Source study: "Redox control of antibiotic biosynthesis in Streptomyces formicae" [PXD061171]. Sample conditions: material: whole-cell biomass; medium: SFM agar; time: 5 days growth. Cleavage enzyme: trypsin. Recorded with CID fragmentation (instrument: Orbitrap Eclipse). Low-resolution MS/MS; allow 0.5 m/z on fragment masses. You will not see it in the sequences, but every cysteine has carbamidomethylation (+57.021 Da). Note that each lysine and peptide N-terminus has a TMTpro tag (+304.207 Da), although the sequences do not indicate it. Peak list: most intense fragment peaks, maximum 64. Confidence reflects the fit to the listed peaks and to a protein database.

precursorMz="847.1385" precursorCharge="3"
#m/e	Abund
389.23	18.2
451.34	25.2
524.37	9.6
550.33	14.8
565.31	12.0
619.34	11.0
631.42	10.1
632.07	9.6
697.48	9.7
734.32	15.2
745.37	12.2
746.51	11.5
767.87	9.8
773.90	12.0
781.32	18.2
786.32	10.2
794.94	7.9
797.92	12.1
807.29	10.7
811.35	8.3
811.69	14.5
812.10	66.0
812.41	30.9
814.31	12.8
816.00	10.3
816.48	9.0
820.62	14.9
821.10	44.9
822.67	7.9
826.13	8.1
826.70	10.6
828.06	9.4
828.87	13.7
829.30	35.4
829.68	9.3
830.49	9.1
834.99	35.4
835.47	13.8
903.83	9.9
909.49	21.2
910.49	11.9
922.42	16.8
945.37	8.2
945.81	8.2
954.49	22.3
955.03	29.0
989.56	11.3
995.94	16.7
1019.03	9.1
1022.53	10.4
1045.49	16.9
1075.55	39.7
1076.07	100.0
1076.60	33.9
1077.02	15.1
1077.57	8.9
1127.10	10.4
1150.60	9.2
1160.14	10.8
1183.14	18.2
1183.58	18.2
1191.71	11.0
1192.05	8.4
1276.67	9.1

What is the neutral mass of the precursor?
The m/z less the proton mass (1.00728), all multiplied by 3, is 2538.394 Da.

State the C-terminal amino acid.
R = arginine.

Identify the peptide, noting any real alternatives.
IITIEDSAELQLQQEHVIR (firm)

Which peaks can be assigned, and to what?
- 954.49: y(16)(2+)
- 909.49: y(7)
- 1183.14: b(18)(2+)
- 781.32: y(6)
- 745.37: b(4)
- 910.49: y(7)+i
- 989.56: b(6)
- 1022.53: y(8)
- 816.00: b(12)(2+)
- 524.37: y(4)
- 1150.60: y(9)
- 1276.67: b(9)